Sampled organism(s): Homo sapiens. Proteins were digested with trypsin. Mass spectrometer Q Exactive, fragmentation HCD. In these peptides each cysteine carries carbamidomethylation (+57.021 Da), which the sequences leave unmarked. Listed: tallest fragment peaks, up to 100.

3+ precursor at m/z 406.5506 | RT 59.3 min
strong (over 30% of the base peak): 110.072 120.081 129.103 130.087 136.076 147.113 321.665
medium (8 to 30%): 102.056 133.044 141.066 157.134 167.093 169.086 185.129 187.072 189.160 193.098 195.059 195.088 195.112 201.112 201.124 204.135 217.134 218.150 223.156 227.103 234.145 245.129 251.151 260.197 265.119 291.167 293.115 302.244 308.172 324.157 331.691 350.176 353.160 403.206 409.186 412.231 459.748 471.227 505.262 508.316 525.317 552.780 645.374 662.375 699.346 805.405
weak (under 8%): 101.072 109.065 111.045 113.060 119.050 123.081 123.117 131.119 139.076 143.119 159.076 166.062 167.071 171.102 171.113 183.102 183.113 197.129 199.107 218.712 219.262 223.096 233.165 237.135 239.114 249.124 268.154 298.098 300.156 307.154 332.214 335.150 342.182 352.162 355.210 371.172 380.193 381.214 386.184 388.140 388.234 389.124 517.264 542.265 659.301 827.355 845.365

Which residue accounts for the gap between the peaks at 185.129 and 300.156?
Spacing 115.027 -> aspartate (D), residue mass 115.027.

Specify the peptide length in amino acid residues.
It contains 10 residues.

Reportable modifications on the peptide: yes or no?
No, none to report.

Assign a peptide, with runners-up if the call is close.
IADLCHTFIK [0.99]

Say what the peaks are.
imm H = 110.07 | imm F = 120.08 | y1-18 = 129.10 | y1-17 = 130.09 | imm C(cam) = 133.04 | y1 = 147.11 | a2 = 157.13 | b2 = 185.13 | y3^2 = 204.14 | y2 = 260.20 | b3 = 300.16 | int. HTF = 386.18 | y6^2 = 403.21 | y7^2 = 459.75 | y4 = 508.32 | y8^2 = 517.26 | y9^2 = 552.78 | y5 = 645.37 | y6 = 805.41
Likely co-fragmented peptide: FPPEASGYLHIGHAK, 4+, precursor 406.71. Ions: y2 = 218.15 | b2 = 245.13 | b3 = 342.18 | y3 = 355.21 | y4 = 412.23 | b4 = 471.23 | y5 = 525.32 | b5 = 542.27 | y6 = 662.38